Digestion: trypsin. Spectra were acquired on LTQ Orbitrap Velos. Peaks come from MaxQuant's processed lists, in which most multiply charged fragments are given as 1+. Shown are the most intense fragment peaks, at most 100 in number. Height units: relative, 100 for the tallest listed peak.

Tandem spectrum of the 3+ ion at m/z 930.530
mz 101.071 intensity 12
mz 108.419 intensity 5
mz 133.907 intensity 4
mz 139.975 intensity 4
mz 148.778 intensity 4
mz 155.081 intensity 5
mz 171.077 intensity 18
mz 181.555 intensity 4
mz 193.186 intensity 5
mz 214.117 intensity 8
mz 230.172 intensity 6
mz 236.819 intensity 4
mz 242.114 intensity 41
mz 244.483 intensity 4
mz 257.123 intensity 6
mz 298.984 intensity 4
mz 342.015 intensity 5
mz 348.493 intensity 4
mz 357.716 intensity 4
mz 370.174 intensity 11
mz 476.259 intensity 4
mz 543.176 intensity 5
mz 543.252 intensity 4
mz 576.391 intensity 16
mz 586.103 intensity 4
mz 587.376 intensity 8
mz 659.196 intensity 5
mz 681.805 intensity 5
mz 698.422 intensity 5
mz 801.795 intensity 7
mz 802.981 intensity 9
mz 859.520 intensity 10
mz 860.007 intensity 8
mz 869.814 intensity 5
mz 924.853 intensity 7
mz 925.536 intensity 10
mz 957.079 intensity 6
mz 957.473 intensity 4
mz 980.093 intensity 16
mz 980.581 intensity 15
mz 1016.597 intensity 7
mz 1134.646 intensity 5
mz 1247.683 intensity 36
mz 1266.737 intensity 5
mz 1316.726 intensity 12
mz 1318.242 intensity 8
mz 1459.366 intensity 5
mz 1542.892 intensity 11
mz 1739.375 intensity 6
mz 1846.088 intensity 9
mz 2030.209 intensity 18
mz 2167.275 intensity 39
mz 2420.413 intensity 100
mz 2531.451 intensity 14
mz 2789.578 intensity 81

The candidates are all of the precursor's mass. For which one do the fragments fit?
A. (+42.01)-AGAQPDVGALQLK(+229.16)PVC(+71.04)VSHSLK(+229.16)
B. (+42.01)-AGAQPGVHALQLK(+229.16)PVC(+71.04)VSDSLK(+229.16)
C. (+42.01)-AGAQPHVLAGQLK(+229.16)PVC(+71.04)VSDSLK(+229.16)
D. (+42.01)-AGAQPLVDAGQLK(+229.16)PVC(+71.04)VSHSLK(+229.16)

B fits best. Totals of matched b and y ions: 5 for A, 13 for B, 10 for C and 5 for D.

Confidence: very strong
Fragment ions: 101.071 imm(Q), 155.081 int(PG), 171.077 b(2), 214.117 a(3), 230.172 intact tag, 242.114 b(3), 257.123 int(GAQ), 370.174 b(4), 576.391 y(3), 802.981 y(10)++, 859.520 y(11)++, 924.853 precursor-NH3+++, 980.093 y(13)++, 1247.683 y(9), 1542.892 b(13), 1846.088 y(12), 2030.209 y(14), 2167.275 y(15), 2420.413 y(18), 2531.451 y(19)-NH3, 2789.578 precursor